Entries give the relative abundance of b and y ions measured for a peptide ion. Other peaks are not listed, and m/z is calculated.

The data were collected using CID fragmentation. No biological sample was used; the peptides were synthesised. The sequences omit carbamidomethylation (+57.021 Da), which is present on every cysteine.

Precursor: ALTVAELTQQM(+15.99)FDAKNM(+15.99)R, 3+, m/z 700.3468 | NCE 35
• 286.176 — 30 b3;
• 318.168 — 20 y5²⁺;
• 375.682 — 20 y6²⁺;
• 385.245 — 20 b4;
• 436.197 — 10 y3;
• 449.216 — 30 y7²⁺;
• 456.282 — 30 b5;
• 522.734 — 50 y8²⁺;
• 585.324 — 40 b6;
• 586.763 — 70 y9²⁺;
• 635.329 — 20 y5;
• 650.792 — 220 y10²⁺;
• 701.316 — 10 y11²⁺;
• 750.356 — 20 y6;
• 757.858 — 250 y12²⁺;
• 799.456 — 30 b8;
• 822.379 — 520 y13²⁺;
• 857.898 — 1000 y14²⁺;
• 897.425 — 10 y7;
• 907.432 — 310 y15²⁺;
• 927.515 — 30 b9;
• 957.956 — 590 y16²⁺;
• 1055.573 — 10 b10

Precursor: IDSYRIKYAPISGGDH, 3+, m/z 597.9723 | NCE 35
• 229.118 — 80 b2;
• 271.104 — 20 y2;
• 316.150 — 20 b3;
• 328.125 — 20 y3;
• 341.661 — 440 y7²⁺;
• 377.180 — 50 y8²⁺;
• 385.147 — 80 y4;
• 438.751 — 50 b7²⁺;
• 458.712 — 10 y9²⁺;
• 472.179 — 450 y5;
• 520.282 — 280 b8²⁺;
• 522.759 — 1000 y10²⁺;
• 555.801 — 320 b9²⁺;
• 579.301 — 30 y11²⁺;
• 585.263 — 110 y6;
• 604.327 — 20 b10²⁺;
• 635.315 — 50 b5;
• 657.352 — 30 y12²⁺;
• 660.869 — 60 b11²⁺;
• 682.315 — 1000 y7;
• 732.896 — 20 b13²⁺;
• 738.883 — 50 y13²⁺;
• 748.399 — 100 b6;
• 753.353 — 220 y8;
• 761.407 — 30 b14²⁺;
• 782.399 — 550 y14²⁺;
• 818.920 — 610 b15²⁺;
• 839.913 — 400 y15²⁺;
• 876.494 — 200 b7;
• 916.416 — 150 y9;
• 1039.557 — 80 b8;
• 1110.594 — 260 b9

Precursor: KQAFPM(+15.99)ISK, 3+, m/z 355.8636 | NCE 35
• 147.113 — 60 y1;
• 174.118 — 20 y3²⁺;
• 234.145 — 100 y2;
• 238.137 — 80 b4²⁺;
• 257.161 — 20 b2;
• 286.663 — 220 b5²⁺;
• 296.162 — 1000 y5²⁺;
• 328.198 — 350 b3;
• 347.229 — 470 y3;
• 360.181 — 20 b6²⁺;
• 369.696 — 180 y6²⁺;
• 405.215 — 20 y7²⁺;
• 416.723 — 90 b7²⁺;
• 460.239 — 70 b8²⁺;
• 469.244 — 40 y8²⁺;
• 475.266 — 610 b4;
• 494.264 — 160 y4;
• 572.319 — 20 b5;
• 591.317 — 420 y5;
• 719.354 — 40 b6

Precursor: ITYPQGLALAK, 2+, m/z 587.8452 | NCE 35
• 215.139 — 60 b2;
• 218.150 — 20 y2;
• 331.234 — 20 y3;
• 350.721 — 10 y7²⁺;
• 378.202 — 20 b3;
• 399.248 — 270 y8²⁺;
• 402.271 — 40 y4;
• 480.779 — 1000 y9²⁺;
• 515.355 — 10 y5;
• 531.303 — 30 y10²⁺;
• 572.377 — 60 y6;
• 603.314 — 10 b5;
• 700.435 — 40 y7;
• 773.419 — 20 b7;
• 797.488 — 960 y8;
• 844.456 — 10 b8;
• 957.540 — 20 b9;
• 960.551 — 390 y9;
• 1028.578 — 20 b10;
• 1061.599 — 50 y10

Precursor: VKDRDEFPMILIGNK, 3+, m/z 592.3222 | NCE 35
• 228.171 — 20 b2;
• 261.156 — 30 y2;
• 272.676 — 20 y5²⁺;
• 307.666 — 70 b5²⁺;
• 318.177 — 130 y3;
• 329.218 — 20 y6²⁺;
• 343.198 — 30 b3;
• 372.188 — 40 b6²⁺;
• 394.739 — 10 y7²⁺;
• 431.261 — 420 y4;
• 443.265 — 1000 y8²⁺;
• 445.722 — 480 b7²⁺;
• 494.248 — 310 b8²⁺;
• 499.299 — 60 b4;
• 516.799 — 80 y9²⁺;
• 544.345 — 520 y5;
• 559.769 — 730 b9²⁺;
• 581.320 — 80 y10²⁺;
• 614.326 — 110 b5;
• 616.311 — 520 b10²⁺;
• 657.429 — 530 y6;
• 672.853 — 290 b11²⁺;
• 716.884 — 60 y12²⁺;
• 729.395 — 180 b12²⁺;
• 743.368 — 100 b6;
• 757.905 — 120 b13²⁺;
• 774.398 — 590 y13²⁺;
• 788.470 — 310 y7;
• 814.927 — 110 b14²⁺;
• 838.445 — 120 y14²⁺;
• 885.523 — 490 y8;
• 890.437 — 640 b7;
• 987.489 — 10 b8;
• 1032.591 — 20 y9;
• 1118.530 — 40 b9;
• 1161.634 — 20 y10;
• 1231.614 — 20 b10

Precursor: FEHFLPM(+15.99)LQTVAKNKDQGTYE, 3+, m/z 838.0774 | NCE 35
• 311.124 — 29 y2;
• 414.177 — 118 b3;
• 561.246 — 118 b4;
• 577.278 — 29 y10²⁺;
• 580.284 — 29 b9²⁺;
• 597.251 — 103 y5;
• 630.808 — 29 b10²⁺;
• 674.330 — 294 b5;
• 677.336 — 29 y12²⁺;
• 680.342 — 29 b11²⁺;
• 712.278 — 29 y6;
• 715.860 — 29 b12²⁺;
• 771.382 — 44 b6;
• 779.908 — 29 b13²⁺;
• 871.425 — 15 y15²⁺;
• 918.418 — 59 b7;
• 919.951 — 1000 y16²⁺;
• 954.416 — 132 y8;
• 958.490 — 221 b16²⁺;
• 976.493 — 456 y17²⁺;
• 1022.520 — 59 b17²⁺;
• 1031.502 — 44 b8;
• 1050.027 — 603 y18²⁺;
• 1051.030 — 206 b18²⁺;
• 1082.511 — 59 y9;
• 1101.554 — 59 b19²⁺;
• 1118.557 — 132 y19²⁺;
• 1153.548 — 103 y10;
• 1159.560 — 59 b9;
• 1252.617 — 15 y11;
• 1353.664 — 29 y12;
• 1430.714 — 44 b12

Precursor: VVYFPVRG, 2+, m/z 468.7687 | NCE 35
• 199.144 — 310 b2;
• 362.207 — 130 b3;
• 369.700 — 230 y6²⁺;
• 419.235 — 10 y7²⁺;
• 428.262 — 300 y4;
• 431.253 — 30 b7²⁺;
• 509.276 — 110 b4;
• 575.330 — 220 y5;
• 738.393 — 1000 y6

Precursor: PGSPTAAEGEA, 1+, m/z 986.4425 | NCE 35
• 339.166 — 50 b4;
• 405.162 — 10 y4;
• 440.214 — 140 b5;
• 476.199 — 20 y5;
• 511.251 — 150 b6;
• 547.236 — 10 y6;
• 582.288 — 240 b7;
• 648.284 — 90 y7;
• 711.331 — 750 b8;
• 745.336 — 850 y8;
• 768.352 — 210 b9;
• 832.368 — 200 y9;
• 889.390 — 260 y10;
• 897.395 — 1000 b10

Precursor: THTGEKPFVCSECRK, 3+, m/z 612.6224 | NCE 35
• 239.114 — 190 b2;
• 340.162 — 40 b3;
• 420.179 — 20 y6²⁺;
• 463.245 — 50 y3;
• 469.713 — 10 y7²⁺;
• 499.259 — 10 b9²⁺;
• 526.226 — 20 b5;
• 579.274 — 110 b10²⁺;
• 591.773 — 170 y9²⁺;
• 592.287 — 200 y4;
• 655.821 — 80 y10²⁺;
• 679.319 — 40 y5;
• 687.311 — 20 b12²⁺;
• 720.342 — 20 y11²⁺;
• 748.853 — 510 y12²⁺;
• 799.377 — 1000 y13²⁺;
• 839.350 — 60 y6;
• 845.377 — 30 b14²⁺;
• 938.418 — 10 y7;
• 1182.539 — 40 y9

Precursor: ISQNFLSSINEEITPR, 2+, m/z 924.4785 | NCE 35
• 272.172 — 90 y2;
• 329.182 — 70 b3;
• 373.219 — 510 y3;
• 443.225 — 30 b4;
• 486.303 — 130 y4;
• 573.293 — 80 y10²⁺;
• 590.293 — 120 b5;
• 615.346 — 250 y5;
• 703.377 — 140 b6;
• 744.389 — 130 y6;
• 760.391 — 10 y13²⁺;
• 790.409 — 60 b7;
• 824.420 — 100 y14²⁺;
• 858.432 — 660 y7;
• 867.936 — 40 y15²⁺;
• 877.441 — 30 b8;
• 971.516 — 250 y8;
• 990.525 — 80 b9;
• 1058.548 — 550 y9;
• 1104.568 — 50 b10;
• 1145.580 — 1000 y10;
• 1233.611 — 120 b11;
• 1258.664 — 560 y11;
• 1362.654 — 100 b12;
• 1405.732 — 110 y12;
• 1475.738 — 440 b13;
• 1519.775 — 90 y13;
• 1576.785 — 160 b14

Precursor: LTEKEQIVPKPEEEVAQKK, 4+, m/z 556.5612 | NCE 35
• 215.139 — 30 b2;
• 275.208 — 10 y2;
• 287.190 — 50 y5²⁺;
• 351.711 — 30 y6²⁺;
• 353.189 — 10 y9³⁺;
• 365.193 — 20 b6²⁺;
• 403.266 — 10 y3;
• 416.232 — 20 y7²⁺;
• 421.735 — 50 b7²⁺;
• 428.238 — 90 y11³⁺;
• 461.261 — 30 y12³⁺;
• 464.929 — 30 b12³⁺;
• 471.269 — 80 b8²⁺;
• 472.277 — 20 b4;
• 474.303 — 110 y4;
• 480.753 — 10 y8²⁺;
• 498.956 — 60 y13³⁺;
• 507.943 — 30 b13³⁺;
• 519.795 — 20 b9²⁺;
• 529.280 — 150 y9²⁺;
• 541.642 — 90 y14³⁺;
• 550.958 — 10 b14³⁺;
• 573.372 — 50 y5;
• 583.843 — 30 b10²⁺;
• 584.656 — 20 y15³⁺;
• 593.327 — 30 y10²⁺;
• 601.319 — 20 b5;
• 627.354 — 100 y16³⁺;
• 632.369 — 40 b11²⁺;
• 641.854 — 610 y11²⁺;
• 670.369 — 690 y17³⁺;
• 691.388 — 210 y12²⁺;
• 693.044 — 80 b18³⁺;
• 696.890 — 60 b12²⁺;
• 702.414 — 60 y6;
• 704.051 — 1000 y18³⁺;
• 729.378 — 80 b6;
• 747.930 — 110 y13²⁺;
• 761.412 — 100 b13²⁺;
• 811.959 — 30 y14²⁺;
• 825.933 — 150 b14²⁺;
• 842.462 — 170 b7;
• 875.467 — 20 b15²⁺;
• 876.481 — 60 y15²⁺;
• 910.986 — 20 b16²⁺;
• 940.528 — 10 y16²⁺;
• 941.530 — 60 b8;
• 975.015 — 20 b17²⁺;
• 1057.552 — 90 y9